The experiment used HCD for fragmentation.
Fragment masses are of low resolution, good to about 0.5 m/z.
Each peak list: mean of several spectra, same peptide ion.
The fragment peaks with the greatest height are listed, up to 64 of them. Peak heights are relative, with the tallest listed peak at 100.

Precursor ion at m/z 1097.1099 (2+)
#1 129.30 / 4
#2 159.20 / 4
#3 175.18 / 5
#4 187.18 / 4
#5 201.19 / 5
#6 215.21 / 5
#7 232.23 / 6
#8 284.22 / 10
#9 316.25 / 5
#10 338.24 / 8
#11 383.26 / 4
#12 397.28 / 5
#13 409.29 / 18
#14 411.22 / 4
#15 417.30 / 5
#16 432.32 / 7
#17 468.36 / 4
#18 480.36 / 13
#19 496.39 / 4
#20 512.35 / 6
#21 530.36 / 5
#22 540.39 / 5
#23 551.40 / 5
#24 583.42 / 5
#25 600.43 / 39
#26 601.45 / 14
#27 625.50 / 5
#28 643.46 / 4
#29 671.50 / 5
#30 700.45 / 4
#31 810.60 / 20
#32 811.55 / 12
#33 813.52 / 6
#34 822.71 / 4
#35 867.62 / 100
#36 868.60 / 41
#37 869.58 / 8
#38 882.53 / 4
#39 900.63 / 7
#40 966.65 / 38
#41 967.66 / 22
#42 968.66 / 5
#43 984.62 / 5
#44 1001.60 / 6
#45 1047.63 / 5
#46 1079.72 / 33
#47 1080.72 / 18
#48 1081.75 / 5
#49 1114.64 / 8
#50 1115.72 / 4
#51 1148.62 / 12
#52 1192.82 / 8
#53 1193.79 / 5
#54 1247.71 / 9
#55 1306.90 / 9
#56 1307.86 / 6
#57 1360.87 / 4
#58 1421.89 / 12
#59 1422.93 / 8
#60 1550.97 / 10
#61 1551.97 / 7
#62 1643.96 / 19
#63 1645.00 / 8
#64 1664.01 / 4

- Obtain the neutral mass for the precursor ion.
  Subtract 1.00728 from the m/z and multiply the result by 2: 2192.205 Da.

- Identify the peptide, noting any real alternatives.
  LTSLDLEDNLLVGPIPASLGR
Confidence: secure
Alternative assignments: -

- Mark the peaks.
  175.18 -> y1; 187.18 -> a2; 232.23 -> y2; 284.22 -> b3-H2O; 397.28 -> b4-H2O; 432.32 -> y4; 512.35 -> b5-H2O; 530.36 -> b5; 540.39 -> y11 2+; 583.42 -> y6-NH3; 600.43 -> y6; 601.45 -> y6 M+1; 625.50 -> b6-H2O; 643.46 -> b6; 810.60 -> y8; 811.55 -> y8 M+1; 867.62 -> y9; 868.60 -> y9 M+1; 966.65 -> y10; 967.66 -> y10 M+1; 984.62 -> b9-NH3; 1001.60 -> b9; 1079.72 -> y11; 1080.72 -> y11 M+1; 1114.64 -> b10; 1115.72 -> b10 M+1; 1192.82 -> y12; 1193.79 -> y12 M+1; 1306.90 -> y13; 1307.86 -> y13 M+1; 1421.89 -> y14; 1422.93 -> y14 M+1; 1550.97 -> y15; 1551.97 -> y15 M+1; 1664.01 -> y16

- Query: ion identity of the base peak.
  m/z 867.62 represents y9, namely the last 9 residues (GPIPASLGR), charge 1+.

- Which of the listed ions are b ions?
  b5, b6, b9 and b10.

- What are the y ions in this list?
  y1, y2, y4, y6, y8, y9, y10, y11, y12, y13, y14, y15 and y16.